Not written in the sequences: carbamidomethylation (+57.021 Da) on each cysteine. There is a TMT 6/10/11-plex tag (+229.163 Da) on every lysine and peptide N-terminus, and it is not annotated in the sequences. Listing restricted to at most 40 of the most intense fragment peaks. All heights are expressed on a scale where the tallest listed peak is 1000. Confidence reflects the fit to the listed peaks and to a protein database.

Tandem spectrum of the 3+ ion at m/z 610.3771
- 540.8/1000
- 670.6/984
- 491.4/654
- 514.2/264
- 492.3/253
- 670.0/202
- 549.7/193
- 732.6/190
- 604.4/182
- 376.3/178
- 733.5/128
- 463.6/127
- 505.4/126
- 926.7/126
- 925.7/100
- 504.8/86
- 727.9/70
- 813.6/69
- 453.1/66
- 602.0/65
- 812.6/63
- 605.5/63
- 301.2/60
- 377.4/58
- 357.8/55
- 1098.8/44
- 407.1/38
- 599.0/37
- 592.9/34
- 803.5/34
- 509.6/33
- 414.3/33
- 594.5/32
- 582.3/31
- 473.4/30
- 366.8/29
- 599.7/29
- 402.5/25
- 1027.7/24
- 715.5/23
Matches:
#1 AISTPIITAQLDK 0.99
Modifications: only the fixed ones | Elemental formula: C77[13C]8H147N17[15N]2O24 | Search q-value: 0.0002 | Protein match: DNA-directed RNA polymerase III subunit RPC1 (POLR3A, O14802) | Organism: Homo sapiens | Measured neutral mass: 1828.109 Da
Identified fragments: 301.2 (b1); 366.8 (y4++); 376.3 (y1); 377.4 (y1 isotope); 402.5 (y5++); 414.3 (b2); 453.1 (y6++); 463.6 (b7++); 491.4 (y2); 492.3 (y2 isotope); 504.8 (b8-H2O++); 509.6 (y7++); 514.2 (b8++); 540.8 (b9-H2O++); 549.7 (b9++); 604.4 (y3); 670.0 (b11++); 715.5 (y4-NH3); 732.6 (y4); 803.5 (y5); 812.6 (b6); 925.7 (b7)

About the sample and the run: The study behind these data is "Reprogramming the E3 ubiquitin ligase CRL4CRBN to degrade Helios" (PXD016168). Species: Homo sapiens. Conditions of this sample: run type: fraction series; strain: Jurkat; material: cells; health: T-cell acute lymphoblastic leukemia cell line; time: 4 hours; tmt channels: vehicle (DMSO) x3, ALV1 1 µM, ALV2 1 µM; fraction: 18. Proteins were proteolysed with trypsin. MS2 spectra: CID, acquired on Orbitrap Fusion Lumos. MS2 resolution: low (0.5 m/z tolerance).